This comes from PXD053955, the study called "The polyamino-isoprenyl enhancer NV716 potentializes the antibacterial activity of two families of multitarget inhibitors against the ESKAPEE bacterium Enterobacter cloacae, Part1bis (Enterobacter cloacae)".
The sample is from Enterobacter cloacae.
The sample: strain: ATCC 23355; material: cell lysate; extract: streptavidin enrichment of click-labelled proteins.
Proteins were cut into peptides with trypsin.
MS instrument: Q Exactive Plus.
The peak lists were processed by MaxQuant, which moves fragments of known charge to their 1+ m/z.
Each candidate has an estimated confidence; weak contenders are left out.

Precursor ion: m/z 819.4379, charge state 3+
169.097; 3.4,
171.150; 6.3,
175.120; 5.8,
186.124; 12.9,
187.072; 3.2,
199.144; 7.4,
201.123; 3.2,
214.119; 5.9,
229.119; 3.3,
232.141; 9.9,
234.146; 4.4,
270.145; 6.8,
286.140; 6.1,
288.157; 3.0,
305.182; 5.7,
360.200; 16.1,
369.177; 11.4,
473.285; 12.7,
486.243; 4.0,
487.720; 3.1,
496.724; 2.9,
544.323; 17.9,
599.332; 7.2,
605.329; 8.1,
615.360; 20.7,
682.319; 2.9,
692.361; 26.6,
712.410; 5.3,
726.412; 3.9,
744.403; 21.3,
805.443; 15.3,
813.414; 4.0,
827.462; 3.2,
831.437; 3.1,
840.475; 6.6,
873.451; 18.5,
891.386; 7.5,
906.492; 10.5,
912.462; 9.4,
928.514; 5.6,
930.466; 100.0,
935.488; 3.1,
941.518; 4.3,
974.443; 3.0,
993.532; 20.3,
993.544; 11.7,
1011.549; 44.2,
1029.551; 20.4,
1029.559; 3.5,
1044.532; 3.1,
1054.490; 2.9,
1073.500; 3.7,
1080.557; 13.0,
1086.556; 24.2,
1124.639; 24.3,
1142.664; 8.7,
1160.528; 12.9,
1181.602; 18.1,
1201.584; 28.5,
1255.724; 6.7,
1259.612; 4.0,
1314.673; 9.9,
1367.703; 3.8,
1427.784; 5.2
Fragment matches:
171.150  a2
175.120  y1
187.072  int GE
199.144  b2
201.123  int ID-CO
214.119  int GVG
229.119  int ID
232.141  y2
286.140  int IDG
360.200  y3
473.285  y4
544.323  y5
615.360  y6
726.412  b6
744.403  y7
827.462  b7
873.451  y8
912.462  y9-H2O
928.514  b8
930.466  y9
1011.549  b9-H2O
1029.551  y10
1029.559  b9
1086.556  y11
1124.639  b10-H2O
1142.664  b10
1201.584  y12
1255.724  b11
1314.673  y13
1427.784  b13
Suggested sequence: VVINKD[Carbamidomethyl]TTTIIDGVGEEAAIQGR (prob. 25%) or VVINK[Carbamidomethyl]DTTTIIDGVGEEAAIQGR (prob. 25%) or [Carbamidomethyl]-VVINKDTTTIIDGVGEEAAIQGR (prob. 15%) or anything else (prob. 35%)